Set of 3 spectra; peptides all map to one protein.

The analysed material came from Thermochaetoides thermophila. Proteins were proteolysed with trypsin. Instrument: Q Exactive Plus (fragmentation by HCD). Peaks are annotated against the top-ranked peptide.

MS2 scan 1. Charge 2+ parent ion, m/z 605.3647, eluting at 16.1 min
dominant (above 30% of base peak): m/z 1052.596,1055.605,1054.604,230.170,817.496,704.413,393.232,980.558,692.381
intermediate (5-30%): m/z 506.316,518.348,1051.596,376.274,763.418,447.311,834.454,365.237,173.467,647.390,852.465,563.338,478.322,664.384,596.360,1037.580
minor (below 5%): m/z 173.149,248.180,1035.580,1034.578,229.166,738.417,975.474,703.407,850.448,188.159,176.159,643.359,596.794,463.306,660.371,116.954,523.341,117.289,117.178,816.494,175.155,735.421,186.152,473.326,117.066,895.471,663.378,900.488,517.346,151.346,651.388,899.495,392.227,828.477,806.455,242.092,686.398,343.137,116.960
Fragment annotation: y1+ +K[TMT6plex] at 376.274, y2+ +A at 447.311, y3+ +A at 518.348, y4+ +E at 647.390, y5+ +G at 704.413, y6+ +L at 817.496, b1+ +[TMT6plex]-Y at 393.232, b2+ +L at 506.316, b3+ +G at 563.338, b4+ +E at 692.381, b5+ +A at 763.418, b6+ +A at 834.454, y5-H2O+ at 686.398, a1+ at 365.237, a2+ at 478.322, a4+ at 664.384, a5+ at 735.421, a6+ at 806.455, parent-H2O++ at 596.360, intact tag at 230.170
Candidate sequences:
* [TMT6plex]-YLGEAAK[TMT6plex], 99%

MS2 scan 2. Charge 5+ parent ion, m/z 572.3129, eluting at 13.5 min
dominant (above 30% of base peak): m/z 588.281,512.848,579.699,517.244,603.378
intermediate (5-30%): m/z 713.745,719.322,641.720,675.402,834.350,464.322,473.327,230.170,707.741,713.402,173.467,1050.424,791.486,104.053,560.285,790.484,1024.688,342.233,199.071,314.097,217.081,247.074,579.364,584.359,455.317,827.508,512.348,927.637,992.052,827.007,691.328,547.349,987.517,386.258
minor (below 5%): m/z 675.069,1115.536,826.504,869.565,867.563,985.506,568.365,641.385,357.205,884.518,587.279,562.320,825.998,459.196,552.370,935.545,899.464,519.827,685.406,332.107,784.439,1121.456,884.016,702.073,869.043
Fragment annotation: y2+ +PK[TMT6plex] at 473.327, y4+ +PK[TMT6plex] at 927.637, y4++ at 464.322, y5+ +P at 1024.688, y5++ at 512.848, y5+++ at 342.233, y8+++ +K[TMT6plex]EE at 547.349, y9++ +P at 869.043, y9+++ at 579.699, y10+++ +A at 603.378, y11+++ +D at 641.720, y12+++ +T at 675.402, y13+++ +D at 713.745, b3+ +[TMT6plex]-DGD at 517.244, b4+ +A at 588.281, b5+ +M at 719.322, b6+ +D at 834.350, b8+ +TD at 1050.424, b9+ +A at 1121.456, y2-H2O+ at 455.317, y6-H2O++ at 568.365, a4+ at 560.285, a5+ at 691.328, DT-H2O internal at 199.071, DT internal at 217.081, MD internal at 247.074, DTD-H2O internal at 314.097, DTD internal at 332.107, PPK[TMT6plex] internal at 552.370, PK[TMT6plex]E internal at 584.359, PK[TMT6plex]EE internal at 713.402, Imm-M at 104.053, intact tag at 230.170
Candidate sequences:
* [TMT6plex]-DGDAMDTDAPK[TMT6plex]EEPPK[TMT6plex]PK[TMT6plex], 99%

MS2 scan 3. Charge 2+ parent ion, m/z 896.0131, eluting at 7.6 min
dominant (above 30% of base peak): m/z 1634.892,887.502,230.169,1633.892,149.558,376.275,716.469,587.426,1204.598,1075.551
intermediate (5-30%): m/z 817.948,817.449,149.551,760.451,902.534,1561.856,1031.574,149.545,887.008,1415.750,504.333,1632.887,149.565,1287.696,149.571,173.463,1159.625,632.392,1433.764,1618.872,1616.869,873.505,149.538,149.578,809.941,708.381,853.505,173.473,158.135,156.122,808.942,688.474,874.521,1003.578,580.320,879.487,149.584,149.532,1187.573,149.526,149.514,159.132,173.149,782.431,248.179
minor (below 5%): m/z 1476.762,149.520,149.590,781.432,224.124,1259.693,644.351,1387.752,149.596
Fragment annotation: y1+ +K[TMT6plex] at 376.275, y2+ +Q at 504.333, y3+ +Q at 632.392, y4+ +Q at 760.451, y7+ +GEE at 1075.551, y8+ +E at 1204.598, b1+ +[TMT6plex]-K[TMT6plex] at 587.426, b2+ +E at 716.469, b4+ +GE at 902.534, b5+ +E at 1031.574, b6+ +Q at 1159.625, b6++ at 580.320, b7+ +Q at 1287.696, b7++ at 644.351, b8+ +Q at 1415.750, b8++ at 708.381, y8-NH3+ at 1187.573, a2+ at 688.474, a5+ at 1003.578, a7+ at 1259.693, a8+ at 1387.752, parent-H2O++ at 887.008, parent-NH3++ at 887.502, intact tag at 230.169
Candidate sequences:
* [TMT6plex]-K[TMT6plex]EGEEQQQK[TMT6plex], 99%

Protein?
Uncharacterized protein (CTHT_0029880, G0S8H3, Chaetomium thermophilum).

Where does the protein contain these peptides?
YLGEAAK (47-53), KEGEEQQQK (521-529), DGDAMDTDAPKEEPPKPK (530-547).

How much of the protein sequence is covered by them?
The coverage comes to 34 of 757 residues, or 4%.